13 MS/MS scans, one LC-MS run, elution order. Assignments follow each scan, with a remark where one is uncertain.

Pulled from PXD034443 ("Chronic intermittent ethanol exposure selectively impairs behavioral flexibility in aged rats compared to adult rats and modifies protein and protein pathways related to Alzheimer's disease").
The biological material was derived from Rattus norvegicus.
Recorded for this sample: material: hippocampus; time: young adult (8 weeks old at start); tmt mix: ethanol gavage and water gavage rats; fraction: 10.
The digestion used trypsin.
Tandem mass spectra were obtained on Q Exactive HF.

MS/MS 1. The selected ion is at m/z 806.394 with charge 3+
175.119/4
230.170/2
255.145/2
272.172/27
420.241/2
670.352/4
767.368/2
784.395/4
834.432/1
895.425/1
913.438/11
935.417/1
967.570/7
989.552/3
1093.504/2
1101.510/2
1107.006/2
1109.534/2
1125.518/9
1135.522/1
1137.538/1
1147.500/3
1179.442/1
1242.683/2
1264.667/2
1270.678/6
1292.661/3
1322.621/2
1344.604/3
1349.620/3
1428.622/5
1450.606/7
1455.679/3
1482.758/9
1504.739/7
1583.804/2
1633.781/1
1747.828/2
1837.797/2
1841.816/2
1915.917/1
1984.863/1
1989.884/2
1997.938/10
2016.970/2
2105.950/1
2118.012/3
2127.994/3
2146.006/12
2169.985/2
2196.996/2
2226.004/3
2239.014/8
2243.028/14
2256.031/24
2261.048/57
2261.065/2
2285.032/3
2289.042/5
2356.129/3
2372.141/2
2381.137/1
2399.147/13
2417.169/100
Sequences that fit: {"[TMTpro]-DK[TMTpro]DSSEPDENPATEPR + a sodium ion in place of a proton (+21.982 Da) (site open)": "90%"}
Taxon: Rattus norvegicus
Neutral mass: 2416.160 Da
Peak identities:
m/z 175.119: y1
m/z 272.172: y2
m/z 670.352: y6
m/z 784.395: y7
m/z 913.438: y8
m/z 1147.500: y10
m/z 1450.606: y13
m/z 1997.938: y15
m/z 420.241: b1
m/z 967.570: b3
m/z 1270.678: b6
m/z 1504.739: b8
m/z 1633.781: b9
m/z 1747.828: b10
m/z 1915.917: b12
m/z 2016.970: b13
m/z 2146.006: b14
m/z 255.145: y2-NH3
m/z 767.368: y7-NH3
m/z 895.425: y8-H2O
m/z 2127.994: b14-H2O
m/z 1242.683: a6
m/z 2118.012: a14
m/z 2417.169: prec

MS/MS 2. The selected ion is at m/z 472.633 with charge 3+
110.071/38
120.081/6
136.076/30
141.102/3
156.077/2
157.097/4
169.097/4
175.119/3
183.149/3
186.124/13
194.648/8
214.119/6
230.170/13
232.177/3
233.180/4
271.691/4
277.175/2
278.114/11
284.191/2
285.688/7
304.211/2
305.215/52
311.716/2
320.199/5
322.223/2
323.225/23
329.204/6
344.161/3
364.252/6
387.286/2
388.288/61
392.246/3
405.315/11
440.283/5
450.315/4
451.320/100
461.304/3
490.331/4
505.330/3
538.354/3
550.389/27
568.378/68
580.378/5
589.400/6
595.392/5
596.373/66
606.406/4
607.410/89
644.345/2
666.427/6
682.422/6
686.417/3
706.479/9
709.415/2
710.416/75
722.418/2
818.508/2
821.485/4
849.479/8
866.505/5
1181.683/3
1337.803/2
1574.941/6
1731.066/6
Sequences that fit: {"K[TMTpro]YNVGVK[TMTpro]": "75%"}
Neutral mass: 1414.877 Da
Peak identities:
m/z 451.320: y1
m/z 550.389: y2
m/z 607.410: y3
m/z 304.211: y3(2+)
m/z 706.479: y4
m/z 596.373: b2
m/z 710.416: b3
m/z 866.505: b5
m/z 589.400: y3-H2O
m/z 849.479: b5-NH3
m/z 405.315: a1
m/z 568.378: a2
m/z 682.422: a3
m/z 157.097: internal VG
m/z 186.124: internal NV-CO
m/z 214.119: internal NV
m/z 278.114: internal YN
m/z 136.076: Y immonium
m/z 305.215: intact tag

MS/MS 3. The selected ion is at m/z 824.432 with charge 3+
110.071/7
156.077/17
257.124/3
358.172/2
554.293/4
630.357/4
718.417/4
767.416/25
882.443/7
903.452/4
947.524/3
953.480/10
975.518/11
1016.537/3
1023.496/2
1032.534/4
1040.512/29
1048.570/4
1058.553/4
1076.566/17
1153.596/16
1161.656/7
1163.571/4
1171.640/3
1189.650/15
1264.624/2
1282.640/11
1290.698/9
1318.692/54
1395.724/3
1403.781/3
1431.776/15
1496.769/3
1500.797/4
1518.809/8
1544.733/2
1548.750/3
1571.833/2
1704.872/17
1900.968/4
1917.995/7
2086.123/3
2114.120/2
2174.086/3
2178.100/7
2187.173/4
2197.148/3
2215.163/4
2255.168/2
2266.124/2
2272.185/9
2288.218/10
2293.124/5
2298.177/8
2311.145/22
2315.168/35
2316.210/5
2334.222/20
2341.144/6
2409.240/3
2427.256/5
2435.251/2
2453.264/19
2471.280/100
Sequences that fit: {"[TMTpro]-RQEGAETLELSADGRPVTTH": "99%"}
Theoretical neutral mass: 2470.2737 Da
Bonds covered: 13 of 19
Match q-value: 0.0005
Taxon: Rattus norvegicus
Neutral mass: 2470.274 Da
Cleavage: one end was not made by the enzyme
Residues whose order the peaks leave open: R1-E3, G4-E6, G14-R15, P16-V17
Peak identities:
m/z 156.077: y1
m/z 257.124: y2
m/z 358.172: y3
m/z 554.293: y5
m/z 767.416: y7
m/z 882.443: y8
m/z 953.480: y9
m/z 1040.512: y10
m/z 1153.596: y11
m/z 1282.640: y12
m/z 1395.724: y13
m/z 1496.769: y14
m/z 718.417: b3
m/z 975.518: b6
m/z 1076.566: b7
m/z 1189.650: b8
m/z 1318.692: b9
m/z 1431.776: b10
m/z 1518.809: b11
m/z 1704.872: b13
m/z 1917.995: b15
m/z 2114.120: b17
m/z 2215.163: b18
m/z 2316.210: b19
m/z 1264.624: y12-H2O
m/z 1058.553: b7-H2O
m/z 1171.640: b8-H2O
m/z 1500.797: b11-H2O
m/z 1571.833: b12-H2O
m/z 1900.968: b15-NH3
m/z 2197.148: b18-H2O
m/z 947.524: a6
m/z 1048.570: a7
m/z 1161.656: a8
m/z 1290.698: a9
m/z 1403.781: a10
m/z 2086.123: a17
m/z 2187.173: a18
m/z 2288.218: a19
m/z 2471.280: prec
m/z 110.071: H immonium

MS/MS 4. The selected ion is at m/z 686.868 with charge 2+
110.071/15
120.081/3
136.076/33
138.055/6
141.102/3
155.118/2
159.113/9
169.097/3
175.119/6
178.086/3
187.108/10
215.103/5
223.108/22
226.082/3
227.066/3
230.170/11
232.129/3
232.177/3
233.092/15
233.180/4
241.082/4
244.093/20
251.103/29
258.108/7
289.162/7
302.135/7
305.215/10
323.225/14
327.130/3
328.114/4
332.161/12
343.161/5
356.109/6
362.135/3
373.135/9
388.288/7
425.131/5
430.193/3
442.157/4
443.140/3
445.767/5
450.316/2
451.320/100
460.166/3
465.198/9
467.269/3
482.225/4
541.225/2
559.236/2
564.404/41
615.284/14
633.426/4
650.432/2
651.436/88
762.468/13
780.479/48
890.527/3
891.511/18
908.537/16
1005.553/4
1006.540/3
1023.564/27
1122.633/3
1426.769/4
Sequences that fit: {"YSVDQESLK[TMTpro]": "99%"}
Theoretical neutral mass: 1371.7207 Da
Bonds covered: 7 of 8
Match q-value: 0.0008
Taxon: Rattus norvegicus
Neutral mass: 1371.721 Da
Residues whose order the peaks leave open: Y1-S2
Peak identities:
m/z 451.320: y1
m/z 564.404: y2
m/z 651.436: y3
m/z 780.479: y4
m/z 908.537: y5
m/z 1023.564: y6
m/z 1122.633: y7
m/z 251.103: b2
m/z 465.198: b4
m/z 633.426: y3-H2O
m/z 762.468: y4-H2O
m/z 890.527: y5-H2O
m/z 891.511: y5-NH3
m/z 445.767: y5-H2O(2+)
m/z 1005.553: y6-H2O
m/z 1006.540: y6-NH3
m/z 233.092: b2-H2O
m/z 332.161: b3-H2O
m/z 223.108: a2
m/z 159.113: internal SV-CO
m/z 169.097: internal SV-H2O
m/z 187.108: internal SV
m/z 215.103: internal VD
m/z 244.093: internal DQ
m/z 258.108: internal QE
m/z 302.135: internal SVD
m/z 343.161: internal VDQ
m/z 373.135: internal DQE
m/z 430.193: internal SVDQ
m/z 460.166: internal DQES
m/z 136.076: Y immonium
m/z 305.215: intact tag

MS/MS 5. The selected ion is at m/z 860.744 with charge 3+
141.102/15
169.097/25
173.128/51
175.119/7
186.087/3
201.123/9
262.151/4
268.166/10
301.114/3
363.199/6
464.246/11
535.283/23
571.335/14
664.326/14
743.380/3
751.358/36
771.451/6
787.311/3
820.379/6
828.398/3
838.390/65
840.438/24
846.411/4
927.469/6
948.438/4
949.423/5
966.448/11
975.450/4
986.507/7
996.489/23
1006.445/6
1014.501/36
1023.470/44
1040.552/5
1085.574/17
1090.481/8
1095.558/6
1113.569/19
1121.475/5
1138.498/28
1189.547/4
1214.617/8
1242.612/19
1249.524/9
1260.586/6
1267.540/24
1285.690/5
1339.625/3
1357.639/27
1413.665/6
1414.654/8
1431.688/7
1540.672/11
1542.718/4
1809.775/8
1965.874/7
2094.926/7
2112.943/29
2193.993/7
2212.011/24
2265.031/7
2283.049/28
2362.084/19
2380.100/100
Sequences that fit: {"SLPAVFRPGDSSVEDGQSSEATTSR": "99%"}
Theoretical neutral mass: 2579.2100 Da
Bonds covered: 20 of 24
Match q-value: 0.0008
Neutral mass: 2579.210 Da
Residues whose order the peaks leave open: S1-L2, P8-D10
Peak identities:
m/z 175.119: y1
m/z 262.151: y2
m/z 363.199: y3
m/z 464.246: y4
m/z 535.283: y5
m/z 664.326: y6
m/z 751.358: y7
m/z 838.390: y8
m/z 966.448: y9
m/z 1023.470: y10
m/z 1138.498: y11
m/z 1267.540: y12
m/z 1540.672: y15
m/z 1809.775: y18
m/z 1965.874: y19
m/z 2112.943: y20
m/z 2212.011: y21
m/z 2283.049: y22
m/z 2380.100: y23
m/z 201.123: b2
m/z 771.451: b7
m/z 1040.552: b10
m/z 1214.617: b12
m/z 820.379: y8-H2O
m/z 948.438: y9-H2O
m/z 949.423: y9-NH3
m/z 1006.445: y10-NH3
m/z 1121.475: y11-NH3
m/z 1249.524: y12-H2O
m/z 2094.926: y20-H2O
m/z 2193.993: y21-H2O
m/z 2265.031: y22-H2O
m/z 2362.084: y23-H2O
m/z 173.128: a2
m/z 141.102: internal PA-CO
m/z 169.097: internal PA
m/z 186.087: internal GQ
m/z 268.166: internal PAV
m/z 301.114: internal DGQ
m/z 571.335: internal PAVFR

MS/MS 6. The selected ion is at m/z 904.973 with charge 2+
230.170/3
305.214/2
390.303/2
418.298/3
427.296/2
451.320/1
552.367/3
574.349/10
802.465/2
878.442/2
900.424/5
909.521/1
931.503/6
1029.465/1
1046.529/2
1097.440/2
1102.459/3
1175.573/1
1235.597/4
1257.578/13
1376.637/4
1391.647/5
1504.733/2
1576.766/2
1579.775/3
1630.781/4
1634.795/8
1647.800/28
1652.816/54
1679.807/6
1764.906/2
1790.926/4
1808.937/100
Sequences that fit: {"[TMTpro]-ISEEDELDTK[TMTpro], carrying a sodium ion in place of a proton (+21.982 Da) at an undetermined site": "40%"}
Neutral mass: 1807.931 Da
Peak identities:
m/z 451.320: y1
m/z 552.367: y2
m/z 802.465: y4
m/z 931.503: y5
m/z 1046.529: y6
m/z 1175.573: y7
m/z 1391.647: y9
m/z 418.298: b1
m/z 878.442: b5
m/z 1257.578: b8
m/z 390.303: a1
m/z 1808.937: prec
m/z 305.214: intact tag

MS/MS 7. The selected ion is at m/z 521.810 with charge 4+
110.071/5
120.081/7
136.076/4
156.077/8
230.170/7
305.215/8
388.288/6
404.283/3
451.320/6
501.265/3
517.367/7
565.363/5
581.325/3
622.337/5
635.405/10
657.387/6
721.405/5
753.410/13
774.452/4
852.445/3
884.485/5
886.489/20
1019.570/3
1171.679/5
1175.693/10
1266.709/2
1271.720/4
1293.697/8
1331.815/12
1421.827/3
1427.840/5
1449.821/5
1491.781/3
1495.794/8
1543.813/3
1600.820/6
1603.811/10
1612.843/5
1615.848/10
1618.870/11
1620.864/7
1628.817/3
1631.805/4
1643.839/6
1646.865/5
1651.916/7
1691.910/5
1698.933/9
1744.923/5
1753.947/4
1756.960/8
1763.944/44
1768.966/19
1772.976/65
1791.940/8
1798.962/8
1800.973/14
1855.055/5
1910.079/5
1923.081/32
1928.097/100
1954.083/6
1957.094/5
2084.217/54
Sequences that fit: not identified
Neutral mass: 2083.211 Da

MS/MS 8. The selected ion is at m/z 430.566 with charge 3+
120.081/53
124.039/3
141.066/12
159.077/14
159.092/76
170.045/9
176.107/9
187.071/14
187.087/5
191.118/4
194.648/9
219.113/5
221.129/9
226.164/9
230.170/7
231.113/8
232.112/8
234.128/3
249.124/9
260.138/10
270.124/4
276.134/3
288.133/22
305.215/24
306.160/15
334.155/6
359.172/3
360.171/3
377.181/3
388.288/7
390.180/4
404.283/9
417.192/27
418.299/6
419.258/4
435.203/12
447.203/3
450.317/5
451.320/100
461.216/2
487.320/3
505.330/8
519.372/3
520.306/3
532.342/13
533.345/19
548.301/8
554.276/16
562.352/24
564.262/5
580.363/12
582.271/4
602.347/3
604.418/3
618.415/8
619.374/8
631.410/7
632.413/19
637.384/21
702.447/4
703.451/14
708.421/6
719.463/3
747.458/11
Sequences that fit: {"FTWFAGEK[TMTpro]": "99%"}
Theoretical neutral mass: 1288.6777 Da
Bonds covered: 6 of 7
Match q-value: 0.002
Taxon: Rattus norvegicus
Neutral mass: 1288.676 Da
Residues whose order the peaks leave open: F1-T2
Peak identities:
m/z 451.320: y1
m/z 226.164: y1(2+)
m/z 580.363: y2
m/z 637.384: y3
m/z 708.421: y4
m/z 249.124: b2
m/z 435.203: b3
m/z 582.271: b4
m/z 562.352: y2-H2O
m/z 619.374: y3-H2O
m/z 231.113: b2-H2O
m/z 417.192: b3-H2O
m/z 564.262: b4-H2O
m/z 221.129: a2
m/z 554.276: a4
m/z 159.077: internal GE-CO
m/z 187.071: internal GE
m/z 191.118: internal FA-CO
m/z 219.113: internal FA
m/z 260.138: internal TW-CO
m/z 270.124: internal TW-H2O
m/z 276.134: internal FAG
m/z 288.133: internal TW
m/z 306.160: internal WF-CO
m/z 334.155: internal WF
m/z 120.081: F immonium
m/z 159.092: W immonium
m/z 305.215: intact tag

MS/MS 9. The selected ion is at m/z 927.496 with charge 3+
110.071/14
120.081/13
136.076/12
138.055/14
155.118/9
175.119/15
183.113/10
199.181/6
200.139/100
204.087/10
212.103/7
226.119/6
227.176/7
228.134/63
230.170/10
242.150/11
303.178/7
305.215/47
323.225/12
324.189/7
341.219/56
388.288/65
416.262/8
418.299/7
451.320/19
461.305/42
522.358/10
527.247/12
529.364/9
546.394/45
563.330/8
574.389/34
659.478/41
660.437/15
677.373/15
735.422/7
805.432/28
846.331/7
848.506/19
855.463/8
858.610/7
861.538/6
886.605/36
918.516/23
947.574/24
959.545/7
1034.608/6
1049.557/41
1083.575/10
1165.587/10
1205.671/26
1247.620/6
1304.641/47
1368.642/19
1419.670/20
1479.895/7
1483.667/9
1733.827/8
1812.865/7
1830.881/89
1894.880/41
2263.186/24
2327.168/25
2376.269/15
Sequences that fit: {"NLILK[TMTpro]PGGSLDGM[Oxidation]DMLQNFLQR": "95%"}
Theoretical neutral mass: 2779.4685 Da
Bonds covered: 14 of 21
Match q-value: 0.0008
Taxon: Rattus norvegicus
Neutral mass: 2779.466 Da
Residues whose order the peaks leave open: N1-L2, P6-L10, G12-D14
Peak identities:
m/z 175.119: y1
m/z 303.178: y2
m/z 416.262: y3
m/z 563.330: y4
m/z 677.373: y5
m/z 805.432: y6
m/z 918.516: y7
m/z 1049.557: y8
m/z 1368.642: y11
m/z 1483.667: y12
m/z 1894.880: y17
m/z 2327.168: y18
m/z 228.134: b2
m/z 341.219: b3
m/z 886.605: b5
m/z 1247.620: y10-CH4SO
m/z 1304.641: y11-CH4SO
m/z 1419.670: y12-CH4SO
m/z 1733.827: y16-CH4SO
m/z 1830.881: y17-CH4SO
m/z 2263.186: y18-CH4SO
m/z 2376.269: y19-CH4SO
m/z 324.189: b3-NH3
m/z 200.139: a2
m/z 858.610: a5
m/z 212.103: internal PGG
m/z 527.247: internal PGGSLD
m/z 659.478: internal ILK[TMTpro]
m/z 120.081: F immonium
m/z 305.215: intact tag

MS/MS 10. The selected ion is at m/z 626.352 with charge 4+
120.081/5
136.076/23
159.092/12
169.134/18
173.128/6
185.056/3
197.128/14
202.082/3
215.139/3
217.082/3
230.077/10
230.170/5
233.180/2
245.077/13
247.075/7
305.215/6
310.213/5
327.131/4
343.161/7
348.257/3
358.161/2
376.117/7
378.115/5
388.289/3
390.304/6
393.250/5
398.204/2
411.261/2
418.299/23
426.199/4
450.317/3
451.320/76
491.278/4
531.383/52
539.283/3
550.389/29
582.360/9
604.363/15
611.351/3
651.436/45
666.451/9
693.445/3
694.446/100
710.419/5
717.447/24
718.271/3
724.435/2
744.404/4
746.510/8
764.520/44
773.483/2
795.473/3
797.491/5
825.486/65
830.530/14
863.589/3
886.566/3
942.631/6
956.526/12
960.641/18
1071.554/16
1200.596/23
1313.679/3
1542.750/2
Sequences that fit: {"[TMTpro]-ILYMMDEINN[Deamidated]PVLTVK[TMTpro]": "50%", "[TMTpro]-ILYMMDEIN[Deamidated]NPVLTVK[TMTpro]": "45%"}
The doubt is over which residue is modified.
Neutral mass: 2501.379 Da
Peak identities (best match):
m/z 451.320: y1
m/z 550.389: y2
m/z 651.436: y3
m/z 764.520: y4
m/z 863.589: y5
m/z 960.641: y6
m/z 418.299: b1
m/z 531.383: b2
m/z 694.446: b3
m/z 825.486: b4
m/z 956.526: b5
m/z 1071.554: b6
m/z 1200.596: b7
m/z 1313.679: b8
m/z 1542.750: b10
m/z 746.510: y4-H2O
m/z 942.631: y6-H2O
m/z 390.304: a1
m/z 666.451: a3
m/z 797.491: a4
m/z 169.134: internal PV-CO
m/z 197.128: internal PV
m/z 202.082: internal NN[Deamidated]-CO
m/z 215.139: internal LT
m/z 217.082: internal DE-CO
m/z 230.077: internal NN[Deamidated]
m/z 245.077: internal DE
m/z 247.075: internal MD
m/z 310.213: internal PVL
m/z 327.131: internal NN[Deamidated]P
m/z 343.161: internal INN[Deamidated]
m/z 358.161: internal DEI
m/z 376.117: internal MDE
m/z 378.115: internal MMD
m/z 411.261: internal PVLT
m/z 426.199: internal NN[Deamidated]PV
m/z 136.076: Y immonium
m/z 305.215: intact tag

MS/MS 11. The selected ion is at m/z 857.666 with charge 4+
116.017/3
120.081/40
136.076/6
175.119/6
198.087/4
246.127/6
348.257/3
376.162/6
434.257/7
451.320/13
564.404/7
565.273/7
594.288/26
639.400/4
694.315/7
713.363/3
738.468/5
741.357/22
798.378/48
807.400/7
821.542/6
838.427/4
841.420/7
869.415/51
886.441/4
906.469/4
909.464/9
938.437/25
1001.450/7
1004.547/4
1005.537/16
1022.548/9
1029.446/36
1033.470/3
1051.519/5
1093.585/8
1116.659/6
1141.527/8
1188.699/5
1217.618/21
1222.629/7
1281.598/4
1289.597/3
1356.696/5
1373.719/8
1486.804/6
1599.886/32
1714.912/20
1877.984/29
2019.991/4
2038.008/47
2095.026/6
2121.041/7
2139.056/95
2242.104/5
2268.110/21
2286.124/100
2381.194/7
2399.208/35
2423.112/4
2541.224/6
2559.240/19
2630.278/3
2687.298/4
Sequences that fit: {"[TMTpro]-EC[Carbamidomethyl]FGAC[Carbamidomethyl]LFTC[Carbamidomethyl]YDLLRPDVVLETAW[Dioxidation]R": "90%"}
Theoretical neutral mass: 3426.6371 Da
Bonds covered: 21 of 24
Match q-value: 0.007
Taxon: Rattus norvegicus
Neutral mass: 3426.635 Da
Residues whose order the peaks leave open: P16-D17, T22-W24
Peak identities:
m/z 175.119: y1
m/z 565.273: y4
m/z 694.315: y5
m/z 807.400: y6
m/z 906.469: y7
m/z 1005.537: y8
m/z 1217.618: y10
m/z 1373.719: y11
m/z 1486.804: y12
m/z 1599.886: y13
m/z 1714.912: y14
m/z 1877.984: y15
m/z 2038.008: y16
m/z 2139.056: y17
m/z 2286.124: y18
m/z 2399.208: y19
m/z 2559.240: y20
m/z 2630.278: y21
m/z 2687.298: y22
m/z 434.257: b1
m/z 594.288: b2
m/z 741.357: b3
m/z 798.378: b4
m/z 869.415: b5
m/z 1029.446: b6
m/z 1289.597: b8
m/z 2423.112: b17
m/z 376.162: y2-NH3
m/z 1356.696: y11-NH3
m/z 2019.991: y16-H2O
m/z 2121.041: y17-H2O
m/z 2268.110: y18-H2O
m/z 2381.194: y19-H2O
m/z 2541.224: y20-H2O
m/z 713.363: a3
m/z 841.420: a5
m/z 1001.450: a6
m/z 120.081: F immonium
m/z 136.076: Y immonium

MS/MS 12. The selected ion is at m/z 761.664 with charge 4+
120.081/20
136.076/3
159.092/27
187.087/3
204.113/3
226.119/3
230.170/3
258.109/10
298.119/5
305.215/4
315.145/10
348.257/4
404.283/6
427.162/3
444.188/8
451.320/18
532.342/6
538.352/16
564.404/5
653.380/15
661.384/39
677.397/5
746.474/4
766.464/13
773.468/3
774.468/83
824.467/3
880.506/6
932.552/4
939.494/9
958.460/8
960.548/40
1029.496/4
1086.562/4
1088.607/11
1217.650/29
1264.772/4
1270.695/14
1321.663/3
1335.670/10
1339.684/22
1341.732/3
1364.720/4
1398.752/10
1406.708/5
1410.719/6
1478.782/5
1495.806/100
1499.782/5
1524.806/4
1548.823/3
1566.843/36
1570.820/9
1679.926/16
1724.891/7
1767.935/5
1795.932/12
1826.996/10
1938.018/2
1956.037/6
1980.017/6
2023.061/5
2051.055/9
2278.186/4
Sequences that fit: none found
Neutral mass: 3042.627 Da

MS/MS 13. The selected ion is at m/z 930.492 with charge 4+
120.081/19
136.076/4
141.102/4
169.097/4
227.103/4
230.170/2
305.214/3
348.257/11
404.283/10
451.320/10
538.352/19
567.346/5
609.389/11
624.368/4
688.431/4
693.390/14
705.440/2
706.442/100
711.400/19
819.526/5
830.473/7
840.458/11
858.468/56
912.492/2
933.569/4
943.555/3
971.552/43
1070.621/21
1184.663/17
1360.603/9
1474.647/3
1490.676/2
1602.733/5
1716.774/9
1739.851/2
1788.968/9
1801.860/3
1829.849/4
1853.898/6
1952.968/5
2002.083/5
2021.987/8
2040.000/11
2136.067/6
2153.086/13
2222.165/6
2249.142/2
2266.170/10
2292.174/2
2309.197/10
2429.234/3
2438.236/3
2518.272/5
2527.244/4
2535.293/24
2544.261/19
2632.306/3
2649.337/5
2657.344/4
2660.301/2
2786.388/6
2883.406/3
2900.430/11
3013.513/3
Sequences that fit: no confident match
Neutral mass: 3717.939 Da